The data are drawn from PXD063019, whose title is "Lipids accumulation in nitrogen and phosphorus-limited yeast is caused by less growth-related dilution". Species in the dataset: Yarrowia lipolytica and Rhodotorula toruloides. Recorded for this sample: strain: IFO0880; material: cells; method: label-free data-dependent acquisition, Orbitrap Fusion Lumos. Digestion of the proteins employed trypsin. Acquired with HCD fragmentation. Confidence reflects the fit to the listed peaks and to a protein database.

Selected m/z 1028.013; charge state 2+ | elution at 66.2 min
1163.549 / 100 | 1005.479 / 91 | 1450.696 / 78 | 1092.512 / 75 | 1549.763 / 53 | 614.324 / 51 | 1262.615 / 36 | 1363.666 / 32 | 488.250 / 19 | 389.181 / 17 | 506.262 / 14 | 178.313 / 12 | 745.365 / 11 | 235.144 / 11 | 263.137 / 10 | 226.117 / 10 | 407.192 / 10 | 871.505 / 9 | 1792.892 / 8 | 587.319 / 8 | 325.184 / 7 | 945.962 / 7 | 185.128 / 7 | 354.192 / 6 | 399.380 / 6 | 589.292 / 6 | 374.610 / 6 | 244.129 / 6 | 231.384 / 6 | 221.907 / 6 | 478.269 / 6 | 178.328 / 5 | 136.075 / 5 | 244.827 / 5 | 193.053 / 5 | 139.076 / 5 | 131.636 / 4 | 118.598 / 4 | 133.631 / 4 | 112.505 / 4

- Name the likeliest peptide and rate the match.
  #1 YVGSVVSTVASPYMPSPSAR - 0.99

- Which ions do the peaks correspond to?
  136.075: immonium Y; 226.117: int(VGS-H2O); 235.144: a2; 244.129: int(VGS); 263.137: b2; 389.181: b4-H2O; 407.192: b4; 488.250: b5-H2O; 506.262: b5; 587.319: b6-H2O; 614.324: y6; 745.365: y7; 1005.479: y9; 1092.512: y10; 1163.549: y11; 1262.615: y12; 1363.666: y13; 1450.696: y14; 1549.763: y15; 1792.892: y18

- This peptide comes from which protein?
  FGENESH: predicted gene_17.133 protein (FGENESH: predicted gene_17.133, A0A0K3CP68, Rhodotorula toruloides), residues 1064 to 1083 (shared; other genes: 1).

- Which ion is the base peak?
  m/z 1163.549 is assigned as y11, that is, the last 11 residues (ASPYMPSPSAR), charge 1+.